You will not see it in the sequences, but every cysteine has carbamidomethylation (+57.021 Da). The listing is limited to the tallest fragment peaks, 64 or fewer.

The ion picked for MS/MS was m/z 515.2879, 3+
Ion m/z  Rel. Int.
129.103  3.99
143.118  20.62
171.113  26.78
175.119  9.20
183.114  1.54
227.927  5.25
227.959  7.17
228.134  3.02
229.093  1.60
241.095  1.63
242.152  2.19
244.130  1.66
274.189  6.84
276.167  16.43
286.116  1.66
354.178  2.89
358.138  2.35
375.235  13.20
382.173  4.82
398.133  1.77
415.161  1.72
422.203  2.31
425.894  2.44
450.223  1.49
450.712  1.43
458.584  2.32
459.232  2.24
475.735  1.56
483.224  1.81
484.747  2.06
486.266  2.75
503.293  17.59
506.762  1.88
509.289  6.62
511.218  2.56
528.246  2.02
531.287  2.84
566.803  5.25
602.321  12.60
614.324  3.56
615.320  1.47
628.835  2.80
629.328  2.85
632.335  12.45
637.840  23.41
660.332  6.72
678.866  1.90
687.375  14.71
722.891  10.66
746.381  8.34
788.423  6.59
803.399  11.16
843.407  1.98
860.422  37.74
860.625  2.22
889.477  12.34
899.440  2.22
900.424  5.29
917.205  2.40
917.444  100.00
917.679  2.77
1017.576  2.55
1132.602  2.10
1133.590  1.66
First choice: VAVAADKTKEQEVR (prob. 99%)
Modifications: none | Elemental formula: C65H114N20O23 | Bond coverage: 12 of 13 | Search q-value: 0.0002 | Protein: Titin (Ttn, A0AAX6S487) | Measured neutral mass: 1542.842 Da | Stretches of unproven order: Q11-E12
Fragment matches: 175.119 [y1 +R] | 274.189 [y2 +V] | 531.287 [y4 +QE] | 660.332 [y5 +E] | 788.423 [y6 +K] | 889.477 [y7 +T] | 1017.576 [y8 +K] | 509.289 [y8²⁺] | 1132.602 [y9 +D] | 566.803 [y9²⁺] | 602.321 [y10²⁺ +A] | 637.840 [y11²⁺ +A] | 687.375 [y12²⁺ +V] | 458.584 [y12³⁺] | 722.891 [y13²⁺ +A] | 171.113 [b2 +VA] | 628.835 [y11-H2O²⁺] | 629.328 [y11-NH3²⁺] | 678.866 [y12-NH3²⁺] | 143.118 [a2] | 242.152 [int. AVA]

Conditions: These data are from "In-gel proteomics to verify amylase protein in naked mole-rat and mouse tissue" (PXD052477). Species listed for the study: Mus musculus and Heterocephalus glaber. Proteolysis: trypsin. Fragmentation: HCD; instrument: Orbitrap Exploris 480.